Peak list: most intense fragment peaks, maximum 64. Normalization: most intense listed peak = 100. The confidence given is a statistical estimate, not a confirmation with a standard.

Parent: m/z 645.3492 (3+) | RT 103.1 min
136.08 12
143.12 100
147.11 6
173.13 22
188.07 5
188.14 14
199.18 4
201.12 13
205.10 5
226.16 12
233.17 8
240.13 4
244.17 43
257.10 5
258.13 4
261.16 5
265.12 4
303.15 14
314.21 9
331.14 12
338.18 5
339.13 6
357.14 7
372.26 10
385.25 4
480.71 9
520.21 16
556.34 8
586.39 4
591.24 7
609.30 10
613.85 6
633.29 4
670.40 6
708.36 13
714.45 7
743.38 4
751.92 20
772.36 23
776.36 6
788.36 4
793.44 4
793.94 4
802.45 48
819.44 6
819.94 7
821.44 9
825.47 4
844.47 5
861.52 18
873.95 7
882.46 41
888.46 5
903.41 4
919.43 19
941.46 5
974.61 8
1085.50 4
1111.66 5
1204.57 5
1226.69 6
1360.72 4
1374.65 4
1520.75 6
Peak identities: 143.12 is a1; 802.45 is y13++; 244.17 is y2; 882.46 is y14++; 751.92 is y12++; 861.52 is y7; 303.15 is a2; 331.14 is b2; 136.08 is imm Y; 226.16 is y2-H2O; 372.26 is y3; 480.71 is b7++; 233.17 is LF-CO internal; 974.61 is y8; 556.34 is y9++; 714.45 is y6; 873.95 is y14-NH3++; 670.40 is y11++; 147.11 is y1; 613.85 is y10++; 1226.69 is y10; 261.16 is LF internal; 1111.66 is y9; 586.39 is y5; 793.94 is y13-NH3++; 265.12 is TY internal; 793.44 is y13-H2O++
Proposed sequence: [+57.0215]-IC[+57.0215]TYIDHLFQTIKPK (0.80)

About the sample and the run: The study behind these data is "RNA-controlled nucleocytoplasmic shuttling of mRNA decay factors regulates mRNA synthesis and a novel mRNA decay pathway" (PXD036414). The origin of the sample is Saccharomyces cerevisiae. Sample conditions: treatment: anti-FLAG pull-down (bait Xrn1-FLAG); extract: SDS-PAGE in-gel tryptic digest. Peptides were produced with trypsin as the protease. Fragmentation was carried out by HCD, with Q Exactive as the instrument.